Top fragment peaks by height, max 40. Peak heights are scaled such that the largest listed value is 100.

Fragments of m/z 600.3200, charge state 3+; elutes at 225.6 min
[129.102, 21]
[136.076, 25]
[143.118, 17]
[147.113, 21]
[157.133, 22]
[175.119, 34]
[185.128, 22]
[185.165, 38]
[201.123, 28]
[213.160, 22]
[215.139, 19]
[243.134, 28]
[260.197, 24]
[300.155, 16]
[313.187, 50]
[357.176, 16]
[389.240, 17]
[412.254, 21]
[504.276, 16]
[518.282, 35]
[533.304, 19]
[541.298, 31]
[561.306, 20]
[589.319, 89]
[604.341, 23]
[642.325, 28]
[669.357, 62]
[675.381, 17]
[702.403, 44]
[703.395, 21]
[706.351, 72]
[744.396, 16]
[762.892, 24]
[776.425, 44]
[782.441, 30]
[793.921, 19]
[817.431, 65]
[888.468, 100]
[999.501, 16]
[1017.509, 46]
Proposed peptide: LAQVEQLEADLAEQ[+0.9840]LK (very high, 99%)
Elemental formula: C78H131N19O29; Bond coverage: 14 of 15; Order not fixed by the main ion series: L1-A2
Peak annotations: y8 = 888.468, y5 = 589.319, y7 = 817.431, b6 = 669.357, b3 = 313.187, y9 = 1017.509, y6 = 702.403, y4 = 518.282, b5 = 541.298, b7 = 782.441, internal LE = 243.134, y2 = 260.197, b2 = 185.128, a2 = 157.133, y1-H2O = 129.102, y1 = 147.113, b4 = 412.254, internal LE-CO = 215.139, y3 = 389.240, internal QVE = 357.176, y9-H2O = 999.501, internal ADL = 300.155

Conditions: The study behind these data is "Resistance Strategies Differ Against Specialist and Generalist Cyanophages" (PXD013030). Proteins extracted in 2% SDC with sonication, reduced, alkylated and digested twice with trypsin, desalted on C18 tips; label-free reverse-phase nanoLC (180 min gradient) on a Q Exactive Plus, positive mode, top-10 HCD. Sample details: organism: Synechococcus; treatment: cyanophage infection. The digest was prepared with trypsin. The data were collected using HCD fragmentation.